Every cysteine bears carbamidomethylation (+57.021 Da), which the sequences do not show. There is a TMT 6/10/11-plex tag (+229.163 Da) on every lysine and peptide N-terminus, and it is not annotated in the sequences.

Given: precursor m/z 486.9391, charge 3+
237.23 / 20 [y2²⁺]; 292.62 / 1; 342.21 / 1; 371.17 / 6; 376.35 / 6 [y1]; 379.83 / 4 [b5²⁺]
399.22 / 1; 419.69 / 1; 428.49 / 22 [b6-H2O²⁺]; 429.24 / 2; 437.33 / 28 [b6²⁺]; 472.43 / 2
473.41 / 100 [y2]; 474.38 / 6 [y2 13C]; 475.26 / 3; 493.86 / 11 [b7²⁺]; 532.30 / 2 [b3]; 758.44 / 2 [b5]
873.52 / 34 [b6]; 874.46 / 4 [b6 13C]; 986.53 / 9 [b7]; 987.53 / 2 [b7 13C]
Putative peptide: MNGPEDLPK
Probability: 99%
Competing matches: n/a
Chemical formula: C58[13C]8H109N13[15N]2O19S | Error: +0.1 ppm | Intensity explained: 93% | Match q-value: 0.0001 | Taxon: Homo sapiens | Residues the ladder does not order: M1-G3, P4-E5

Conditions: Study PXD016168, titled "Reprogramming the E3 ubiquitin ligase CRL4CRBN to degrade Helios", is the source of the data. Sample from Homo sapiens. Conditions of this sample: run type: fraction series; strain: Jurkat; material: cells; health: T-cell acute lymphoblastic leukemia cell line; time: 4 hours; tmt channels: vehicle (DMSO) x3, ALV1 1 µM, ALV2 1 µM; fraction: 21. Digestion of the proteins employed trypsin. Peptides were fragmented with CID and the spectra were recorded on Orbitrap Fusion Lumos. Fragment masses are of low resolution, good to about 0.5 m/z.